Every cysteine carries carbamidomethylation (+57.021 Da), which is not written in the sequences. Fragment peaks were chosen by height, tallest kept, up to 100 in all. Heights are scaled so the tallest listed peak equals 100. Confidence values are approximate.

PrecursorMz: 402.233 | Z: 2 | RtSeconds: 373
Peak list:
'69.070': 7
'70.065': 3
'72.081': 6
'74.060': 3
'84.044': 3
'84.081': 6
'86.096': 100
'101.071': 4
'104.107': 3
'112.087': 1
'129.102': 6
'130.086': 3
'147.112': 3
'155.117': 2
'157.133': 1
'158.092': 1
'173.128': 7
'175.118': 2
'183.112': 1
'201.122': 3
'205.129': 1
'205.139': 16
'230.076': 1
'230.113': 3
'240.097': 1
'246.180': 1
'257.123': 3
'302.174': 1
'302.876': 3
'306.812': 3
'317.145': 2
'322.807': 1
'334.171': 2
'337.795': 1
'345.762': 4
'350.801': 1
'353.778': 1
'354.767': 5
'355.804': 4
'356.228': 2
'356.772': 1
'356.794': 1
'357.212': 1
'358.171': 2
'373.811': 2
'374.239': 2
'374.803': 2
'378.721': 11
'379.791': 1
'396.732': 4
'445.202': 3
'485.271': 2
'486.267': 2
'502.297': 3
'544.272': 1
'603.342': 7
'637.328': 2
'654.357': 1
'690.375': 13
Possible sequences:
1. ISTQQVK: 0.99
PTMs: none; Formula: C34H62N10O12; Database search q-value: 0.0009
Peak identities: 72.081 immonium V, 74.060 immonium T, 84.044 immonium Q-17, 84.081 immonium K-17, 86.096 immonium L/I, 101.071 immonium Q, 129.102 y(1)-18, 130.086 y(1)-17, 147.112 y(1), 173.128 a(2), 183.112 b(2)-18, 201.122 b(2), 230.113 internal TQ, 246.180 y(2), 257.123 internal QQ, 302.174 b(3), 317.145 internal STQ, 356.228 y(3)-18, 357.212 y(3)-17, 358.171 internal TQQ, 374.239 y(3), 445.202 internal STQQ, 485.271 y(4)-17, 502.297 y(4), 603.342 y(5), 690.375 y(6)

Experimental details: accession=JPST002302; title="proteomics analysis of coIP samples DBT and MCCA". Sample: Mus musculus. Sample conditions: genotype: wild type; treatment: anti-DBT antibody pull-down. Digestion enzyme: trypsin. Precursors were fragmented using HCD; instrument: Q Exactive.